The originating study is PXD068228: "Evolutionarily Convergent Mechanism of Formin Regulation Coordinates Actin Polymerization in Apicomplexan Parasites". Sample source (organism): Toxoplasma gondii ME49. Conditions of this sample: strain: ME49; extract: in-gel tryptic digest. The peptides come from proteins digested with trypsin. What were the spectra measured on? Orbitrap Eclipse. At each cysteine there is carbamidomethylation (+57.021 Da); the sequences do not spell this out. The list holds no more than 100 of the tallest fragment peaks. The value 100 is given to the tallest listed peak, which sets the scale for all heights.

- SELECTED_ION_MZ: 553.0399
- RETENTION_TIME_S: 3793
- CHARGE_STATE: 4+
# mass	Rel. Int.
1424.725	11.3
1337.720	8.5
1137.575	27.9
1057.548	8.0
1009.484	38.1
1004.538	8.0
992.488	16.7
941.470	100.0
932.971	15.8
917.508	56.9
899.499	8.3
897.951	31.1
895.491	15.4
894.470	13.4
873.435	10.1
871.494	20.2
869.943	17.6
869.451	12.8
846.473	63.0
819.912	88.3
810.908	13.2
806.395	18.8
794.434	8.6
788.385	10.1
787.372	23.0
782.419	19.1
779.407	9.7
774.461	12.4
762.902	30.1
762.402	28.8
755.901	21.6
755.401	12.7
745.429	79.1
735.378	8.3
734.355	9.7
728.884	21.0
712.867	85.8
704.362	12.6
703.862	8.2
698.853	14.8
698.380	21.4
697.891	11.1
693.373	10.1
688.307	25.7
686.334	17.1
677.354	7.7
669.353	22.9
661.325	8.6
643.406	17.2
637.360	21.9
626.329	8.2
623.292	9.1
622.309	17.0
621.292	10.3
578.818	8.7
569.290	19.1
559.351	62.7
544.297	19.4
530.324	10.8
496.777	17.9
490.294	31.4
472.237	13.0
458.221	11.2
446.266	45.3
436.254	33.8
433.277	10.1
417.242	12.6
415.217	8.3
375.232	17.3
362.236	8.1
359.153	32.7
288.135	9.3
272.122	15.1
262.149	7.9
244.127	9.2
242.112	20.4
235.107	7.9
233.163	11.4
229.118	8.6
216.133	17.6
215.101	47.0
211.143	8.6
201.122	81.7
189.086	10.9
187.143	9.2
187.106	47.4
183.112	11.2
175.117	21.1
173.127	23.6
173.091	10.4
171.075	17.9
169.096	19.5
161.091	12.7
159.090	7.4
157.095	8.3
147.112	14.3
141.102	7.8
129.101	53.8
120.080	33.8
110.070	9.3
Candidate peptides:
1) VDISGVDVSSIKDEQFGASKK [secure]
PTMs: none
Elemental formula: C95H157N25O35
Calculated mass: 2208.1274 Da
Backbone bonds with an ion: 16 of 20
From protein: Ribosomal protein RPL6 (RPL6, S8EXW9)
Protein's organism: Toxoplasma gondii
Order taken from the database: V1-D2, S10-I11, E14-Q15, S19-K20
Assignments: 941.47: y18^2; 819.91: y15^2; 712.87: y13^2; 129.10: y1-18; 187.11: a2; 215.10: b2; 1009.48: y9; 120.08: imm. F; 359.15: int SGVD; 490.29: y5; 897.95: y17^2; 762.90: y14^2 iso1; 762.40: y14^2; 1137.58: y10; 669.35: y12^2; 637.36: y6; 569.29: y10^2; 686.33: b7; 932.97: y18-17^2; 272.12: int GVD; 147.11: y1; 894.47: y8; 810.91: y15-18^2; 472.24: b5; 869.45: y16^2; 704.36: y13-17^2; 1424.73: y13; 433.28: y4; 244.13: int SGV; 1337.72: y12; 415.22: b4; 703.86: y13-18^2; 362.24: y3